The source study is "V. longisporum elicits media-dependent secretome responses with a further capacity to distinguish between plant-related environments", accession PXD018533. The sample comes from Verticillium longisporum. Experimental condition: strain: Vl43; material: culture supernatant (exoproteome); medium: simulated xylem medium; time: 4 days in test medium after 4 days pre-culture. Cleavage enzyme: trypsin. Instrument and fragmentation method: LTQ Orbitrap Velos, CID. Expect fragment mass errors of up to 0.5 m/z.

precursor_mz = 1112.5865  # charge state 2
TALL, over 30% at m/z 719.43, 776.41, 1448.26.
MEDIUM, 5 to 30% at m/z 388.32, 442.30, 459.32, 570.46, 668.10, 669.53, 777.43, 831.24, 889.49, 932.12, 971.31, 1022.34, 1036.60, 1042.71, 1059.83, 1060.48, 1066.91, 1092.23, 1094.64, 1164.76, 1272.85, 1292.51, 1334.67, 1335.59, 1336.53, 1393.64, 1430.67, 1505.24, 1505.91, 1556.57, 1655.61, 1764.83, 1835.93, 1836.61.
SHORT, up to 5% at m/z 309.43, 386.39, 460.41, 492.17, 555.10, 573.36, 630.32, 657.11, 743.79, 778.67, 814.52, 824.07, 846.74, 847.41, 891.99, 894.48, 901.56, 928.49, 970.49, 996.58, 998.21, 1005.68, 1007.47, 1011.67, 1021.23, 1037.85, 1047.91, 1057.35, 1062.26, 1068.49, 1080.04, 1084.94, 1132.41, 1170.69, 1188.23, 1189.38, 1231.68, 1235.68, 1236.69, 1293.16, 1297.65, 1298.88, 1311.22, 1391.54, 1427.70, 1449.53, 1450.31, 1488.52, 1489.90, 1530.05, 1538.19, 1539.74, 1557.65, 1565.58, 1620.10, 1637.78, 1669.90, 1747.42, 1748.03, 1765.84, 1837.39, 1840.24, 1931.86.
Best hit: (+27.99)-LANDLLYTGAQFLGPYALQK 0.90
Modified residues: formylation on the N-terminus | Formula: C104H158N24O30 | Calculated mass: 2223.1576 Da | Precursor mass error: +0.4 ppm | Bonds covered: 13 of 19 | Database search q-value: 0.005
Fragment assignments: 388.32: y3; 459.32: y4; 460.41: y4 isotope; 555.10: b5; 668.10: b6; 719.43: y6; 776.41: y7; 777.43: y7 isotope; 831.24: b7; 889.49: y8; 891.99: y16++; 932.12: b8; 971.31: b9-H2O; 1036.60: y9; 1060.48: b10; 1164.76: y10; 1170.69: b11-H2O; 1235.68: y11; 1236.69: y11 isotope; 1292.51: y12; 1335.59: b12; 1336.53: b12 isotope; 1393.64: y13; 1430.67: b13-H2O; 1505.91: b14; 1539.74: y14-NH3; 1556.57: y14; 1557.65: y14 isotope; 1669.90: y15; 1764.83: y16-H2O